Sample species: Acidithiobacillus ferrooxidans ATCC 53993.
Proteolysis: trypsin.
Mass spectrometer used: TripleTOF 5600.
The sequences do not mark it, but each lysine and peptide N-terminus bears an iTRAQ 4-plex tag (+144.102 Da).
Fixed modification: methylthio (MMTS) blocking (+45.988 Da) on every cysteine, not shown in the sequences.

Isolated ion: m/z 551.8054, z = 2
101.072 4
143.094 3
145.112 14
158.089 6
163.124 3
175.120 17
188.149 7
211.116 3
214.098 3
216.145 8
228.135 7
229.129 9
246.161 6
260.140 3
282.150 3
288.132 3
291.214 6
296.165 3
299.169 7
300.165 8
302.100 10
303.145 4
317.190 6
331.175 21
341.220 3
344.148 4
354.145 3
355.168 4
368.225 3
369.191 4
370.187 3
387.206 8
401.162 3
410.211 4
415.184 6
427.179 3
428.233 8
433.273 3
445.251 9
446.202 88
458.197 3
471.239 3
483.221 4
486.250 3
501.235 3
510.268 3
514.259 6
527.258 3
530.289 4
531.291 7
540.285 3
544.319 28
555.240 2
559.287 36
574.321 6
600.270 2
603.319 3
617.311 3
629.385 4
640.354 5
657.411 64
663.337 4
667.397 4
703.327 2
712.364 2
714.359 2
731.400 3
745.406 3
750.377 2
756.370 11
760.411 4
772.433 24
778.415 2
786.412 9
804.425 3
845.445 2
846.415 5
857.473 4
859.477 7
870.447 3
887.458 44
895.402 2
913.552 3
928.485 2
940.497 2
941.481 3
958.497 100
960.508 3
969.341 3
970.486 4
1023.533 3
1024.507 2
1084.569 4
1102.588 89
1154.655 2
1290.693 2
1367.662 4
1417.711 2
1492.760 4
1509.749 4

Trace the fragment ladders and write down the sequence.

Neutral precursor mass: 1101.596 Da, from m/z 551.8054 at charge 2+.

y ions read from the C-terminal end; the starting point is water plus a proton (19.018):
y1 175.120: +156.102 = R
y3 317.190: +142.070 = possibly A + A
y4 445.251: +128.061 = Q
y5 544.319: +99.068 = V
y6 657.411: +113.092 = L/I
y7 772.433: +115.022 = D
y8 887.458: +115.025 = D
Step from the final y ion to the whole peptide (MH+): 215.15 = A with the terminal +144.10

With a proton (1.007) as the starting point, the b ladder from the N-terminus reads:
b1 216.145: +215.138 = A with the terminal +144.10
b2 331.175: +115.030 = D
b3 446.202: +115.027 = D
b4 559.287: +113.085 = L/I
b6 786.412: +227.125 = tentatively A + R, or L/I + N, or Q + V, order unknown
b8 928.485: +142.073 = possibly A + A
How far from the last b ion to MH+ minus water? 156.11 = R

Sequence with mass gaps: ADDLVQ[gap 142.073]R. Any L could be I.

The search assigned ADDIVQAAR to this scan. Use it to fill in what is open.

142.073 = AA (calculated 142.074)
Its calculated mass is 1101.590 Da, and the precursor gives 1101.596.

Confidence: almost certain, 99%
What each peak is: 175.120 (y1), 317.190 (y3), 445.251 (y4), 544.319 (y5), 657.411 (y6), 772.433 (y7), 887.458 (y8), 216.145 (b1), 331.175 (b2), 446.202 (b3), 559.287 (b4), 786.412 (b6), 928.485 (b8), 229.129 (y2-NH3), 300.165 (y3-NH3), 428.233 (y4-NH3), 188.149 (a1), 531.291 (a4), 228.135 (internal-VQ), 341.220 (internal-IVQ), 344.148 (internal-DDI), 101.072 (imm. Q)